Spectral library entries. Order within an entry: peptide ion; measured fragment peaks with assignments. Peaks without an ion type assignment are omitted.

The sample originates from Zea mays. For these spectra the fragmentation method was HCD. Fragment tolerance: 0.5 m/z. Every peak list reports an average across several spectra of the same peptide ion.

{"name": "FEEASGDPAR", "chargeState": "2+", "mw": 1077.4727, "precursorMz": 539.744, "peaks": [[175.2, 26, "y1"], [246.1, 16, "y2"], [249.1, 66, "a2"], [277.1, 40, "b2"], [326.1, 10, "y3-NH3"], [343.1, 100, "y3"], [406.1, 8, "b3"], [515.2, 13, "y5"], [530.5, 11, "p-H2O^2+"], [602.2, 31, "y6"], [673.3, 33, "y7"], [674.2, 17, "y7 M+1"], [802.3, 53, "y8"], [803.3, 25, "y8 M+1"], [931.3, 9, "y9"]]}
Est. probability: 99%

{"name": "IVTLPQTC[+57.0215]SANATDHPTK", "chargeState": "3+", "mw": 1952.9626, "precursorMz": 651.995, "peaks": [[129.1, 14, "y1-H2O"], [147.1, 11, "y1"], [185.2, 44, "a2"], [213.2, 27, "b2"], [296.2, 21, "b3-H2O"], [314.2, 13, "b3"], [327.2, 13, "y3-H2O or b6^2+"], [345.2, 23, "y3"], [464.4, 10, "y4-H2O"], [482.3, 14, "y4"], [698.4, 17, "y6"], [755.6, 29, "y14-H2O^2+"], [764.6, 100, "y14^2+"], [769.4, 9, "y7"], [821.1, 9, "y15^2+"], [883.5, 14, "y8"], [954.5, 7, "y9"], [1041.5, 12, "y10"], [1201.6, 11, "y11"], [1302.6, 26, "y12"], [1303.7, 13, "y12 M+1"]]}
Est. probability: 99%

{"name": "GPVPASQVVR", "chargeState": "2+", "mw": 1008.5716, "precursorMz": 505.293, "peaks": [[483.2, 4, "y4-H2O"], [501.3, 3, "y4"], [588.3, 17, "y5"], [659.3, 17, "y6"], [739.3, 4, "y7-NH3"], [756.4, 100, "y7"], [757.4, 38, "y7 M+1"], [855.5, 6, "y8"], [856.5, 3, "y8 M+1"]]}
Est. probability: 99%